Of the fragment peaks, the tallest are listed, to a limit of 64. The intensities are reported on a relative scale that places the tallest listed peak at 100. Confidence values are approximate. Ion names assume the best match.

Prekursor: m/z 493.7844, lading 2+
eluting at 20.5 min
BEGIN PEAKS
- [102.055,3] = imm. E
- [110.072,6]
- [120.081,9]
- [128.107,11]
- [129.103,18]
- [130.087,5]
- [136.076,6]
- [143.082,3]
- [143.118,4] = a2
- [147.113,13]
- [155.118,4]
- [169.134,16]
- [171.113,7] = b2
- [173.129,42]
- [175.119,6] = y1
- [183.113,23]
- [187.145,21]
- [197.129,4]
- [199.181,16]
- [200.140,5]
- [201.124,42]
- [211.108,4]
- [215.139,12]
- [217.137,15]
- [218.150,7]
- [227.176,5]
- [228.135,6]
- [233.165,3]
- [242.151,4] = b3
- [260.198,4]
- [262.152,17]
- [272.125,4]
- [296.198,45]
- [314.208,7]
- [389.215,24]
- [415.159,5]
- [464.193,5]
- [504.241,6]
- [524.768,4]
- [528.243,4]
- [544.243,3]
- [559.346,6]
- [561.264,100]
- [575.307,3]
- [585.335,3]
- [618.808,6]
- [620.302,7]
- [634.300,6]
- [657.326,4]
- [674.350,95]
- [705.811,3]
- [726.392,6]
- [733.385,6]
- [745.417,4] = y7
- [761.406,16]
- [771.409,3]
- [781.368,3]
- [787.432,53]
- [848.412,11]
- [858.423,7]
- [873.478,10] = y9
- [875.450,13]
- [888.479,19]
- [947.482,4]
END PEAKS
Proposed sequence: IGAATAVEVR (0.50)
Neutral mass: 985.554 Da
Looks chimeric with: VTILGDGNAK, charge 2, m/z 494.28; its peaks: y1 147.113, b2 201.124, y2 218.150, b3 314.208, y4 389.215, y5 504.241, y6 561.264, y7 674.350, y8 787.432, y9 888.479

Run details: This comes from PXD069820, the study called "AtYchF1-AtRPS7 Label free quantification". Organism: Arabidopsis thaliana. Protease: trypsin. Spectra were acquired by HCD fragmentation; the instrument was Orbitrap Fusion Lumos.